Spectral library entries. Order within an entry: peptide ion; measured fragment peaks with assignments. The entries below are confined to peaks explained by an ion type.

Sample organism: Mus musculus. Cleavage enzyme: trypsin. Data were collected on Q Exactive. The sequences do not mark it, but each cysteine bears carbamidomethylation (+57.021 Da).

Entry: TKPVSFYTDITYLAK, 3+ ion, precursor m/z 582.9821
<peaks>
1) 129.102 <77> [y1-18]
2) 130.086 <12> [y1-17]
3) 136.076 <100> [Imm-Y]
4) 147.113 <19> [y1]
5) 169.133 <35> [internal PV-28]
6) 185.129 <5> [internal LA]
7) 187.107 <9> [internal VS]
8) 197.128 <21> [internal PV]
9) 200.139 <7> [y2-18]
10) 201.123 <19> [y2-17]
11) 207.113 <13> [internal SF-28]
12) 212.139 <7> [b2-18]
13) 215.139 <7> [internal IT]
14) 217.081 <8> [internal TD]
15) 218.150 <21> [y2]
16) 229.117 <9> [internal DI]
17) 230.149 <12> [b2]
18) 235.107 <9> [internal SF]
19) 237.123 <14> [internal YT-28]
20) 265.118 <20> [internal YT]
21) 266.150 <9> [internal PVS-18]
22) 284.162 <15> [internal PVS]
23) 312.156 <10> [internal TDI-18]
24) 330.167 <9> [internal TDI]
25) 331.234 <20> [y3]
26) 348.193 <6> [internal YLA]
27) 360.191 <7> [internal ITY-18]
28) 378.202 <14> [internal ITY]
29) 403.232 <6> [y7-18^2+]
30) 431.228 <16> [internal PVSF]
31) 493.230 <5> [internal YTDI]
32) 494.299 <19> [y4]
33) 595.347 <37> [y5]
34) 660.374 <13> [b6]
35) 700.353 <9> [b12-17^2+]
36) 708.433 <18> [y6]
37) 823.453 <33> [y7]
38) 924.501 <24> [y8]
39) 1303.663 <7> [y11-18]
</peaks>
Confidence in the match: 0.99